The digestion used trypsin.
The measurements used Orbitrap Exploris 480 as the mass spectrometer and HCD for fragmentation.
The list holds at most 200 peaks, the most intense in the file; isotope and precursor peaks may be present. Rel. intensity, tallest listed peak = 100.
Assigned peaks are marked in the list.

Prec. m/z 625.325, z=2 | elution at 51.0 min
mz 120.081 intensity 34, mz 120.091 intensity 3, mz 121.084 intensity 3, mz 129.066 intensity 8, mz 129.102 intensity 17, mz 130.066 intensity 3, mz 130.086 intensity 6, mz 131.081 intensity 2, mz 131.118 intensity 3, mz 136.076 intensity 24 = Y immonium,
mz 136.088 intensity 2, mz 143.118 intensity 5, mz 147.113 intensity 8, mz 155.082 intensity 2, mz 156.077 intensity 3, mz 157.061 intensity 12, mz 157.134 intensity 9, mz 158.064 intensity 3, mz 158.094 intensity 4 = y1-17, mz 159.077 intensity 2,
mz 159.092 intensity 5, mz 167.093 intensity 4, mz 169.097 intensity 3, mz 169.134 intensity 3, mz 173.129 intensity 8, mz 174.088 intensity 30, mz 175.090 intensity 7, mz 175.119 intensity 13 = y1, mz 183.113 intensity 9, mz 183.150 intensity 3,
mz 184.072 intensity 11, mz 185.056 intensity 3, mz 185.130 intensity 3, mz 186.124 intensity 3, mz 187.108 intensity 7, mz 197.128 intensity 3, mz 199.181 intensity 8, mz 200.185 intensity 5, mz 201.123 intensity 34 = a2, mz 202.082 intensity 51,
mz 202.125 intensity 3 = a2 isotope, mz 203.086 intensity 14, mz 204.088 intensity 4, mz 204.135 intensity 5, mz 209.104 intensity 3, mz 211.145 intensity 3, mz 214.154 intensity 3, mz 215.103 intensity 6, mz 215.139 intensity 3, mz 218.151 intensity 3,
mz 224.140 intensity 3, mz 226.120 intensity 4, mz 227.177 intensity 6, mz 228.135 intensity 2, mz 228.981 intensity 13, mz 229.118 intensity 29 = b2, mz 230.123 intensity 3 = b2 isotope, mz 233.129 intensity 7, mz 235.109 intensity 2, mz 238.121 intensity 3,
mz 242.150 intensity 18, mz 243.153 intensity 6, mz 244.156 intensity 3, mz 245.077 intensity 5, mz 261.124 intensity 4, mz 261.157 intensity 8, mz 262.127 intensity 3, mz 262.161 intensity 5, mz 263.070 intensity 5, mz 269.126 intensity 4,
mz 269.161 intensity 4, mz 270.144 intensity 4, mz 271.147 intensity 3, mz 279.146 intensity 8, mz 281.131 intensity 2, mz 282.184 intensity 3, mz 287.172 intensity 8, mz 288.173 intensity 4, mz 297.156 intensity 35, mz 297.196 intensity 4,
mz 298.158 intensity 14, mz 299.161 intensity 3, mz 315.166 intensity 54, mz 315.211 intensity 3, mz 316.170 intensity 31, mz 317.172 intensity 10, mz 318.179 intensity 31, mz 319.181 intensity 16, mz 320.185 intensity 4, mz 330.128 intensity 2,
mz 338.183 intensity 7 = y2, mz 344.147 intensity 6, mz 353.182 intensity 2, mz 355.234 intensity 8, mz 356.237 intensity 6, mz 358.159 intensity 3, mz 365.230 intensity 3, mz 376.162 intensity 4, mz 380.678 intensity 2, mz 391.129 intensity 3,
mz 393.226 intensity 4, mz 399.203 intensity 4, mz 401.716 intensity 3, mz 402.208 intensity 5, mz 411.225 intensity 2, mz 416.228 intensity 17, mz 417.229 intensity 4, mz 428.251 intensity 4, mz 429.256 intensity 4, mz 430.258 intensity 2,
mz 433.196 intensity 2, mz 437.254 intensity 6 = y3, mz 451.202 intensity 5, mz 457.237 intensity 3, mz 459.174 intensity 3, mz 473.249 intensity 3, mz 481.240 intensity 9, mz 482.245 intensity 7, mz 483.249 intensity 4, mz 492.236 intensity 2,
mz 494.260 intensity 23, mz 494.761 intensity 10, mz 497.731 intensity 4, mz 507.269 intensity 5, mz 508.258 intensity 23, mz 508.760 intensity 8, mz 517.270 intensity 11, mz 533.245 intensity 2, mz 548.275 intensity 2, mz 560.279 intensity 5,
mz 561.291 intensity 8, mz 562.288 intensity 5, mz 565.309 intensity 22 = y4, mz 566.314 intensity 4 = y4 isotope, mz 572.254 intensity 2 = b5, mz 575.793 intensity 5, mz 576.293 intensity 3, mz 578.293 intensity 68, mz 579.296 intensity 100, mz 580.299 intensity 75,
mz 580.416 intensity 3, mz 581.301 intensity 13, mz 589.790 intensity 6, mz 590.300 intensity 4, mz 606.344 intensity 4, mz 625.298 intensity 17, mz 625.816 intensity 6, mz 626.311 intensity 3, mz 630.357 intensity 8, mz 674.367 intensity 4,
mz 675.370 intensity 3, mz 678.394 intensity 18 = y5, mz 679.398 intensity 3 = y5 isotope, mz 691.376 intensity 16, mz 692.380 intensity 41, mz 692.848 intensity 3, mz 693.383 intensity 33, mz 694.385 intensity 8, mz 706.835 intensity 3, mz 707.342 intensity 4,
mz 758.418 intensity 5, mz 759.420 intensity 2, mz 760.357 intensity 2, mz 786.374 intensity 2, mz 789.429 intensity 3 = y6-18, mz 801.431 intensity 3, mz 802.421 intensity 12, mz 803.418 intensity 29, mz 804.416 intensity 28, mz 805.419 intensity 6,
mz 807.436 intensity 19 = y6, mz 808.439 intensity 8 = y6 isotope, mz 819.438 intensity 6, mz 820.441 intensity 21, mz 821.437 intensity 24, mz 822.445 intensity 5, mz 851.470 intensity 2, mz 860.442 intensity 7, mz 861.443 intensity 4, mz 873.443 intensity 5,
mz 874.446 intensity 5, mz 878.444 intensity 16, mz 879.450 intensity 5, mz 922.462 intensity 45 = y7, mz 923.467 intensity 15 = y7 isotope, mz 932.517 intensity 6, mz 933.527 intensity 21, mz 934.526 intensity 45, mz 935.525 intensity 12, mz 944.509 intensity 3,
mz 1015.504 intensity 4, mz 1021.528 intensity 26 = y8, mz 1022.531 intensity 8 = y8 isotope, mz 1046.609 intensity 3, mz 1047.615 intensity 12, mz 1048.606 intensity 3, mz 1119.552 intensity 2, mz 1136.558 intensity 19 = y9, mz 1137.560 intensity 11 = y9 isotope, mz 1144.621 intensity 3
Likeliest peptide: LDVDEIQVYR, probability 99%
Precursor neutral mass: 1248.635 Da; Order not shown by the fragments: none
Probably mixed in: NSLLQLPYGGGK (2+, m/z 623.84): y1 147.113, b2 202.082, y2 204.135, y3 261.157, b3 315.166, y4 318.179, b4 428.251, y5 481.240, y6 578.293, y7 691.376, y8 819.438, y9 932.517